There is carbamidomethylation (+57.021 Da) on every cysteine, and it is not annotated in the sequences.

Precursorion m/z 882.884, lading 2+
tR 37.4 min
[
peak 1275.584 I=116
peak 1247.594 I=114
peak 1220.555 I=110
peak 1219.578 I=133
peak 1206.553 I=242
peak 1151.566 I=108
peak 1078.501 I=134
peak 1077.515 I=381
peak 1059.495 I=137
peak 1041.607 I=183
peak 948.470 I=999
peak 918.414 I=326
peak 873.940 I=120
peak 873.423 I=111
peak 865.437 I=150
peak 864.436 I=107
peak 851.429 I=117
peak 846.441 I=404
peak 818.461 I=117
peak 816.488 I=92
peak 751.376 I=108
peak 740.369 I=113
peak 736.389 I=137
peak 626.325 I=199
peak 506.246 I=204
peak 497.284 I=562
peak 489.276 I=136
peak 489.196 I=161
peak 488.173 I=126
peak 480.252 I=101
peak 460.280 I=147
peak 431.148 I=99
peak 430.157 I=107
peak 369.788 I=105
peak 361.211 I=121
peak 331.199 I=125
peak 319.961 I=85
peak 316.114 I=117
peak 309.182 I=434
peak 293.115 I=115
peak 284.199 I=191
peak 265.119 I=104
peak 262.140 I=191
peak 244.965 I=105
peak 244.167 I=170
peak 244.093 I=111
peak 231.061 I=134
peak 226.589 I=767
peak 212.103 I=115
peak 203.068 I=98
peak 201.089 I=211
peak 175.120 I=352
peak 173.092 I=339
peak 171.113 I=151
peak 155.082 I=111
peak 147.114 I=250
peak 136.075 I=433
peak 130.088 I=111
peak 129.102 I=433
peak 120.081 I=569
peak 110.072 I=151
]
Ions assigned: y1+ at 147.114 | y2+ at 262.140 | y3+ at 361.211 | y4+ at 460.280 | y6+ at 736.389 | y7+ at 851.429 | y8+ at 948.470 | y9+ at 1077.515 | y10+ at 1206.553 | b2+ at 201.089 | b3+ at 316.114 | b4+ at 431.148 | y1-H2O+ at 129.102 | y1-NH3+ at 130.088 | y9-H2O+ at 1059.495 | a2+ at 173.092 | imm(F) at 120.081
Call: AEDDQEEPDFEVVDK 0.99
Modified residues: none
Molecular formula: C74H109N17O33
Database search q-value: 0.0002
Neutral mass: 1763.753 Da
Order taken from the database: A1-E2, F10-E11

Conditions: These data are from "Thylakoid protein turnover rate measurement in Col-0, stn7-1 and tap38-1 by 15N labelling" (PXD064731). In terms of species, the sample is from Arabidopsis thaliana. Enzyme: trypsin. Instrument: Orbitrap Exploris 240; fragmentation: HCD.